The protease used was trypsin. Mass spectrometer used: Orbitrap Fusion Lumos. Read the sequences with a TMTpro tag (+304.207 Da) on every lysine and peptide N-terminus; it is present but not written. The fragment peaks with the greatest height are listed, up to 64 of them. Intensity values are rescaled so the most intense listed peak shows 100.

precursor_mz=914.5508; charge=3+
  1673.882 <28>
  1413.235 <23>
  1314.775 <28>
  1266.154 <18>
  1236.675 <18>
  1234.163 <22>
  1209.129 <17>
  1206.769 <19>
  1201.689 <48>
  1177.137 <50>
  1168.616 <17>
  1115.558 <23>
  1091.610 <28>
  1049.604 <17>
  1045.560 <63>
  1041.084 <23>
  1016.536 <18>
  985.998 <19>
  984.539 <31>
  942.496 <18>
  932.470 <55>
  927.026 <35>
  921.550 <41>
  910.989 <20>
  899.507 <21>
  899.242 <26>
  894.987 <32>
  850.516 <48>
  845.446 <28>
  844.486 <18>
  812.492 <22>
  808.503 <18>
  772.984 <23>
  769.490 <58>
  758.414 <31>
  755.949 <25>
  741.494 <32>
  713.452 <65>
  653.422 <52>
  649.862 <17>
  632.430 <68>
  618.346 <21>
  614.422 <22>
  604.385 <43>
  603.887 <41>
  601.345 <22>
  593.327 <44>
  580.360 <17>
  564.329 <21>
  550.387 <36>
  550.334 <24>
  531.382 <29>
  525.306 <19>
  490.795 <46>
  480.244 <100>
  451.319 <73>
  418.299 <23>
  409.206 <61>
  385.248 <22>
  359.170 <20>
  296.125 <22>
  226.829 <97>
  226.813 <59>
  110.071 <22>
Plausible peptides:
#1 KLNIEVPAAAVQTAFQ(+0.98)K | 80%
#2 anything else | 20%
Measured neutral mass: 2740.631 Da
Peak labels:
  451.319 y1
  580.360 y2
  899.507 y5
  1206.769 b5
  603.887 b5++
  653.422 b6++
  772.984 b9++
  808.503 b10++
  604.385 b5++ iso1